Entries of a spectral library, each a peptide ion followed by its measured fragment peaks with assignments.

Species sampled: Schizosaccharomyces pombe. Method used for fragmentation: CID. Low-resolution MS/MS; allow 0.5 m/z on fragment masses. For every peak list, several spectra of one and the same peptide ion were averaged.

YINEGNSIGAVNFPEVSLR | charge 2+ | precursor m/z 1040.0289
375.30 = 102 = y3 / 474.30 = 79 = y4 / 700.40 = 828 = y6 / 701.40 = 167 = y6 M+1 / 743.30 = 39 /
761.40 = 47 = b7-NH3 / 847.50 = 338 = y7 / 848.50 = 91 = y7 M+1 / 855.40 = 42 / 856.30 = 95 /
857.40 = 101 / 873.30 = 69 = b8-H2O / 874.40 = 220 = b8-NH3 / 875.40 = 60 = b8-NH3 M+1 / 891.30 = 66 = b8 /
893.60 = 44 / 901.80 = 107 = y17++ / 931.50 = 44 = b9-NH3 / 961.50 = 695 = y8 / 962.50 = 213 = y8 M+1 /
984.50 = 39 / 985.40 = 47 / 1001.40 = 55 = b10-H2O / 1002.40 = 101 = b10-NH3 / 1005.20 = 43 /
1013.80 = 41 / 1019.40 = 74 = b10 / 1020.50 = 44 = b10 M+1 / 1022.70 = 199 / 1023.40 = 79 /
1060.50 = 229 = y9 / 1061.60 = 90 = y9 M+1 / 1083.50 = 49 / 1084.40 = 56 / 1100.50 = 83 = b11-H2O /
1101.50 = 133 = b11-NH3 / 1102.50 = 47 = b11-NH3 M+1 / 1118.50 = 109 = b11 / 1119.50 = 44 = b11 M+1 / 1131.60 = 144 = y10 /
1132.60 = 60 = y10 M+1 / 1188.60 = 1000 = y11 / 1189.60 = 401 = y11 M+1 / 1190.70 = 45 / 1215.60 = 60 = b12-NH3 /
1232.50 = 83 = b12 / 1233.60 = 39 = b12 M+1 / 1301.70 = 172 = y12 / 1302.70 = 81 = y12 M+1 / 1344.40 = 52 /
1345.50 = 81 / 1361.50 = 105 / 1362.60 = 182 = b13-NH3 / 1363.60 = 71 = b13-NH3 M+1 / 1379.50 = 220 = b13 /
1380.60 = 106 = b13 M+1 / 1388.70 = 124 = y13 / 1389.70 = 62 = y13 M+1 / 1559.70 = 84 = y15 / 1560.80 = 53 = y15 M+1 /
1687.70 = 68 = b16-NH3 / 1688.70 = 62 = b16-NH3 M+1 / 1704.70 = 101 = b16 / 1705.80 = 65 = b16 M+1
Certainty: almost certain

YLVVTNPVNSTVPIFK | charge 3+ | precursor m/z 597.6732
249.20 = 142 = a2 / 277.20 = 209 = b2 / 376.30 = 108 = b3 / 394.30 = 160 / 429.90 = 483 /
435.40 = 73 / 444.00 = 505 = b8++ / 444.50 = 138 / 453.50 = 131 = y8++ / 475.40 = 90 = b4 /
494.10 = 84 / 500.20 = 97 / 504.40 = 233 = y4 / 505.50 = 74 = y4 M+1 / 551.40 = 219 = y10++ /
552.40 = 71 / 555.60 = 122 / 558.40 = 82 = b5-H2O / 561.00 = 91 / 562.00 = 166 /
563.10 = 137 / 565.10 = 121 / 566.20 = 105 / 570.10 = 163 / 571.10 = 87 /
603.40 = 128 = y5 / 608.60 = 100 = y11++ / 611.40 = 105 / 612.40 = 75 / 635.50 = 146 /
641.00 = 80 / 644.60 = 82 = b12++ / 650.00 = 123 / 658.00 = 73 / 659.10 = 133 = y12++ /
665.50 = 103 / 672.50 = 84 = b6-H2O / 673.50 = 115 / 690.50 = 605 = b6 / 691.40 = 150 = b6 M+1 /
692.50 = 123 / 696.50 = 107 / 699.70 = 229 / 704.60 = 146 = y6 / 705.50 = 73 = y6 M+1 /
708.70 = 202 = y13++ / 716.80 = 74 / 724.40 = 130 / 725.90 = 122 / 740.70 = 181 /
749.20 = 476 = y14-H2O++ or b14++ / 750.20 = 154 / 758.20 = 322 = y14++ / 759.00 = 89 / 787.50 = 114 = b7 /
791.50 = 203 = y7 / 869.60 = 130 / 870.60 = 92 / 886.70 = 152 / 887.60 = 256 /
888.50 = 107 / 905.60 = 1000 = y8 / 906.50 = 385 = y8 M+1 / 948.50 = 72
Certainty: almost certain